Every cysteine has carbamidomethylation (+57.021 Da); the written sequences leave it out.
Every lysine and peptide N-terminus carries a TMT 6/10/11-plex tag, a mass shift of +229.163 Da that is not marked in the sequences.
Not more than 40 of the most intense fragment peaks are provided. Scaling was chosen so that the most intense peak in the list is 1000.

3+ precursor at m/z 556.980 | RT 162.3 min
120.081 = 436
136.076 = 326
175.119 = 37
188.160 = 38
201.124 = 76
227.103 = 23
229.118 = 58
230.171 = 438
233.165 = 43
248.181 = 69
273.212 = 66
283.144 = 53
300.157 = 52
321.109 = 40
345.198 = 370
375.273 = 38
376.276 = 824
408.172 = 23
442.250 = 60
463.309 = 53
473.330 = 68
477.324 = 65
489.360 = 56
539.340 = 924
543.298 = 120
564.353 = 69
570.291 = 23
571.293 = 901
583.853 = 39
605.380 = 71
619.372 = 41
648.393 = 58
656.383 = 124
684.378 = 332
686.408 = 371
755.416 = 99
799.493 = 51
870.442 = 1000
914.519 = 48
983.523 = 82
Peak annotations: immonium F 120.081; immonium Y 136.076; internal DL-CO 201.124; internal PE 227.103; internal DL 229.118; intact tag 230.171; internal IAD 300.157; b1 345.198; y1 376.276; b2 442.250; y2 539.340; a3 543.298; b3 571.293; a4 656.383; b4 684.378; y3 686.408; b5 755.416; y4 799.493; b6 870.442; y5 914.519; b7 983.523
Proposed peptide: DPEIADLFYK (prob. 0.99)
Chemical formula: C73[13C]8H123N13[15N]2O22; Matched intensity: 88%; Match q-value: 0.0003; From protein: Serine/threonine-protein kinase TAO3 (TAOK3, Q9H2K8); Stretches of unproven order: none

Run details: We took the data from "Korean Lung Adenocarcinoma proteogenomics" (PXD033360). The sample was sourced from Homo sapiens. Conditions of this sample: material: lung tissue; clinical group: never-smoker lung adenocarcinoma without EGFR or ALK alteration; extract: tryptic peptides, high-pH reversed-phase fraction, global proteome; fraction: 10. The digesting enzyme was trypsin. Instrument used: Q Exactive. Fragmentation used: HCD.